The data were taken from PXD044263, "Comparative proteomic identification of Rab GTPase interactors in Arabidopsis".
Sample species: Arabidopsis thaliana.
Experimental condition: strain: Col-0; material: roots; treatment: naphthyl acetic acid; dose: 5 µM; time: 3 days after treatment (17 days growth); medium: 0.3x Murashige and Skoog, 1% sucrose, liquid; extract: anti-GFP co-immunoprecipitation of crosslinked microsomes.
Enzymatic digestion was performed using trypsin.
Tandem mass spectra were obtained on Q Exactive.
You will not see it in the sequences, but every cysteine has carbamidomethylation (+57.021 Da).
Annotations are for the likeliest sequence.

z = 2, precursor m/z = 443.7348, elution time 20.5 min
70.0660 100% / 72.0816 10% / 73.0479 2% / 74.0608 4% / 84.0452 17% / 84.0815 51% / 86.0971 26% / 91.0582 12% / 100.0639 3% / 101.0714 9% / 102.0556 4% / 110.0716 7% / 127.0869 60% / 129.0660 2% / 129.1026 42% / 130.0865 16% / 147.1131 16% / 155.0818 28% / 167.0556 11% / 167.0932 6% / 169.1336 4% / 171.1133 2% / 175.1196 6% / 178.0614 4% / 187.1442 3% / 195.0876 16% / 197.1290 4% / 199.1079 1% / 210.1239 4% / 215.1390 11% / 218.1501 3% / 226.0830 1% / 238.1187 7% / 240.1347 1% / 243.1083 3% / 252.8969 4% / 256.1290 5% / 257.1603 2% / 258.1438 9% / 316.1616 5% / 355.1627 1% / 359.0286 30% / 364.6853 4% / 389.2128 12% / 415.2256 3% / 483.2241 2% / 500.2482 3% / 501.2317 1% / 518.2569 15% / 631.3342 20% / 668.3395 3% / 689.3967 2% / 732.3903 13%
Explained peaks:
70.0660	immonium P
127.0869	a2
84.0815	immonium K-NH3
129.1026	y1-H2O
155.0818	b2
86.0971	immonium L/I
84.0452	immonium E-H2O
130.0865	y1-NH3
147.1131	y1
518.2569	y4
732.3903	y6
389.2128	y3
215.1390	int. TL
101.0714	immonium Q
258.1438	y2-NH3
238.1187	b3-H2O
256.1290	b3
197.1290	int. TL-H2O
74.0608	immonium T
102.0556	immonium E
187.1442	int. TL-CO
500.2482	y4-H2O
415.2256	y7 2+
243.1083	int. NQ
171.1133	int. PT-CO
257.1603	y2-H2O
199.1079	int. PT
501.2317	y4-NH3
Best match: GPTLENQK
Posterior probability: 0.99
Close rivals: none
PTMs: none
Chemical formula: C37H63N11O14
Error: -0.6 ppm
Intensity explained: 74%
Backbone bonds with an ion: 6 of 7
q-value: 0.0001
Precursor neutral mass: 885.455 Da
Order not fixed by the main ion series: N6-Q7